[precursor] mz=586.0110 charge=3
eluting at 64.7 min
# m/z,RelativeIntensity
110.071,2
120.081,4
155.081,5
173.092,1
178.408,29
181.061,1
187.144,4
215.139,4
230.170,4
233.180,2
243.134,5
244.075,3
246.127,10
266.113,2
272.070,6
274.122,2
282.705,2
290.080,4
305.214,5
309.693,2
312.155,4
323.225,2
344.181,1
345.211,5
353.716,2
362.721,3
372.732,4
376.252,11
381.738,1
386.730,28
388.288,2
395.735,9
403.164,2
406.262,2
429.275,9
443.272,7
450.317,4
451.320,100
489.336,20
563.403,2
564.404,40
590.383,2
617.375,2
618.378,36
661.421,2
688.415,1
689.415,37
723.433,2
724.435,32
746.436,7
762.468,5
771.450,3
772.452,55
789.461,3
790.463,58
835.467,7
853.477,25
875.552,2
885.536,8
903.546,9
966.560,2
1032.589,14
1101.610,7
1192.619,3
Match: (tmtpro)-ALEATIEC(cam)IK(tmtpro)
Probability correct: 0.99
Modified residues: a TMTpro tag on the N-terminus, carbamidomethylation on C8 and a TMTpro tag on K10 | Theoretical neutral mass: 1755.0098 Da | Error: +0.8 ppm | Share of listed intensity explained: 77% | Bonds covered: 9 of 9 | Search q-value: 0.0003 | Measured neutral mass: 1755.011 Da | Order not fixed by the main ion series: none
Peak annotations: y1 = 451.320; b5 = 790.463; b5-H2O = 772.452; y2 = 564.404; b4 = 689.415; b3 = 618.378; y3 = 724.435; y4 = 853.477; b2 = 489.336; b7 = 1032.589; b1 = 376.252; internal C(cam)I-CO = 246.127; b6 = 903.546; b6-H2O = 885.536; y4-H2O = 835.467; internal EC(cam)-H2O = 272.070; internal LE = 243.134; a5 = 762.468; tag ion = 305.214; internal AT-H2O = 155.081; internal TI = 215.139; internal TI-CO = 187.144; internal EC(cam) = 290.080; y3(2+) = 362.721; b8 = 1192.619; y5 = 966.560; a3 = 590.383; y2(2+) = 282.705; a4 = 661.421; internal C(cam)I = 274.122; internal IEC(cam) = 403.164; a6 = 875.552; internal AT = 173.092; internal TIE = 344.181

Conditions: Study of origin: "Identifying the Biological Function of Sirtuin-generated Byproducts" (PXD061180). Taxonomy: Homo sapiens. The sample: strain: HCT116; material: cell lysate; extract: soluble fraction after 48-58 °C heat gradient; multiplexed treatments: water control, O-acetyl-ADP-ribose, ADP-ribose, nicotinamide, NAD, AMP (1 mM each). The protease here was trypsin. The mass spectrometer used was Orbitrap Fusion Lumos, with HCD as the fragmentation method.